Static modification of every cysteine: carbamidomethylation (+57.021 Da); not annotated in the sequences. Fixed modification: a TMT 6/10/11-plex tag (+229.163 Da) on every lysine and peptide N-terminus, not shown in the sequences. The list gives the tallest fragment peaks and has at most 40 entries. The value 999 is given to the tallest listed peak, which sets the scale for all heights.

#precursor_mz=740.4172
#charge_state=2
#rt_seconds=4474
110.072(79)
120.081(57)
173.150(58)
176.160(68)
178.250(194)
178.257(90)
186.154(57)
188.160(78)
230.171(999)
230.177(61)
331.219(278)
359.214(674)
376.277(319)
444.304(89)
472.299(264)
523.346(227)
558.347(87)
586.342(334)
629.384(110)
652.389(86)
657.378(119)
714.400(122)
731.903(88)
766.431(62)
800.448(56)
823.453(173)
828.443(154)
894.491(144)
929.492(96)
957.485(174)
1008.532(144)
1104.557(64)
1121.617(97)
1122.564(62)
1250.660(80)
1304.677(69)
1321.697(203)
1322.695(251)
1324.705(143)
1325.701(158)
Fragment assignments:
- 376.277: y1
- 523.346: y2
- 652.389: y3
- 766.431: y4
- 823.453: y5
- 894.491: y6
- 1008.532: y7
- 1121.617: y8
- 359.214: b1
- 472.299: b2
- 586.342: b3
- 657.378: b4
- 714.400: b5
- 828.443: b6
- 957.485: b7
- 1104.557: b8
- 331.219: a1
- 444.304: a2
- 558.347: a3
- 629.384: a4
- 800.448: a6
- 929.492: a7
- 731.903: parent-NH3 2+
- 120.081: F immonium
- 230.171: tag ion
Best candidate: ELNAGNEFK
Match confidence: confident, 99%
PTMs: only the fixed ones; Elemental formula: C60[13C]8H108N14[15N]2O20; Monoisotopic mass: 1478.8135 Da; Precursor error: +4.3 ppm; Explained intensity: 75%; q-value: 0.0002; Protein's organism: Desulfitobacterium hafniense; Order taken from the database: none

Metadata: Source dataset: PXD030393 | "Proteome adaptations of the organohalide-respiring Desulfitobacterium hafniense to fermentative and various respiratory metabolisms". The sample originates from Desulfitobacterium hafniense DCB-2. Cleaved with trypsin. Note that the data were acquired on Orbitrap Fusion Lumos with HCD fragmentation.